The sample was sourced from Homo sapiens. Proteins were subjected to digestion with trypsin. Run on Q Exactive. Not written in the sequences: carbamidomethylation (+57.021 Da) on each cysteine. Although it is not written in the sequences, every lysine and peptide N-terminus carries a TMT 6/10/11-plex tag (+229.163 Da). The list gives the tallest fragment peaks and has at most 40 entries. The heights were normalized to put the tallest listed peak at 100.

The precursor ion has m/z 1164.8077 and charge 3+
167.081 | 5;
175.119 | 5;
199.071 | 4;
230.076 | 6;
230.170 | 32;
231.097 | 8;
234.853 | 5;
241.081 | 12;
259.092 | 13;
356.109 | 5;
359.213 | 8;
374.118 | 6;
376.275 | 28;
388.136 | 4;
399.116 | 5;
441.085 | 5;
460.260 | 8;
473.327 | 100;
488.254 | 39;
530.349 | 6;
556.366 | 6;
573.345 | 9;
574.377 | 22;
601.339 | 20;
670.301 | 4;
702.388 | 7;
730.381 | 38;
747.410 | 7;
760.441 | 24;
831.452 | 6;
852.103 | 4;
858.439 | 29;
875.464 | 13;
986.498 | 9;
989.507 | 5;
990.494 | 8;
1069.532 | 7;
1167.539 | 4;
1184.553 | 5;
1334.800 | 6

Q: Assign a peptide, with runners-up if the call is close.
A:
1. EELEQQT(ph)DGDCEEDEEEENDGETPK (99%)

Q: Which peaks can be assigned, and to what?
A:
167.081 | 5 [?];
175.119 | 5 [?];
199.071 | 4 [?];
230.076 | 6 [internal ND];
230.170 | 32 [whole tag];
231.097 | 8 [internal ET];
234.853 | 5 [?];
241.081 | 12 [internal EE-H2O];
259.092 | 13 [internal EE];
356.109 | 5 [internal EED-H2O];
359.213 | 8 [b1];
374.118 | 6 [internal EED];
376.275 | 28 [y1];
388.136 | 4 [internal EEE];
399.116 | 5 [?];
441.085 | 5 [?];
460.260 | 8 [a2];
473.327 | 100 [y2];
488.254 | 39 [b2];
530.349 | 6 [?];
556.366 | 6 [y3-H2O];
573.345 | 9 [a3];
574.377 | 22 [y3];
601.339 | 20 [b3];
670.301 | 4 [?];
702.388 | 7 [a4];
730.381 | 38 [b4];
747.410 | 7 [?];
760.441 | 24 [y5];
831.452 | 6 [?];
852.103 | 4 [?];
858.439 | 29 [b5];
875.464 | 13 [y6];
986.498 | 9 [b6];
989.507 | 5 [y7];
990.494 | 8 [?];
1069.532 | 7 [b7-H3PO4];
1167.539 | 4 [?];
1184.553 | 5 [b8-H3PO4];
1334.800 | 6 [?]

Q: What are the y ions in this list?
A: y1, y2, y3, y5, y6 and y7.